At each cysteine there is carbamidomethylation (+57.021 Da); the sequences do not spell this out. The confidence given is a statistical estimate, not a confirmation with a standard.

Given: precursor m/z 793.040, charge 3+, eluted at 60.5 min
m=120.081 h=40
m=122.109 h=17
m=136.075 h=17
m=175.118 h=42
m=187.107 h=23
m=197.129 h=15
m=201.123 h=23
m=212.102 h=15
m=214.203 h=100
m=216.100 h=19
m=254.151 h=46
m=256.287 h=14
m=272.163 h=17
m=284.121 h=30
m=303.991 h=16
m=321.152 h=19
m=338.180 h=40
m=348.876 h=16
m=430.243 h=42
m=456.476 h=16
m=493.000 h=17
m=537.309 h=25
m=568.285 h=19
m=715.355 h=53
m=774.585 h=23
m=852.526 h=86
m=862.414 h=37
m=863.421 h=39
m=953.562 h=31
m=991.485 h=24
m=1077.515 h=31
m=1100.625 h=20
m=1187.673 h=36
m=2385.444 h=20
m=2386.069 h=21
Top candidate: GTLAMANAGPNTNSSQFFMVYR
Estimated probability: 90%
Modifications: none; Matched intensity: 38%; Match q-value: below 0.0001; Protein: Probable peptidyl-prolyl cis-trans isomerase B (ppiB, P9WHW1); Organism: Mycobacterium tuberculosis; Neutral mass: 2376.098 Da; Order not shown by the fragments: G1-L3, A4-S14, S15-Q16, M19-V20
Fragment annotation:
120.081 imm. F
136.075 imm. Y
175.118 y1
254.151 b3-H2O
272.163 b3
321.152 y2-NH3
338.180 y2
568.285 y4
715.355 y5
862.414 y6
863.421 y6 M+1
1077.515 y8

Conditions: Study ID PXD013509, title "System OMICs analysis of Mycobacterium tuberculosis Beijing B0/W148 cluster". The sample was obtained from Mycobacterium tuberculosis. Recorded for this sample: material: cells; medium: Middlebrook 7H9 with OADC; extract: whole-cell lysate, in-gel trypsin digest. Cleavage enzyme: trypsin. The mass spectrometer used for acquisition was Q Exactive.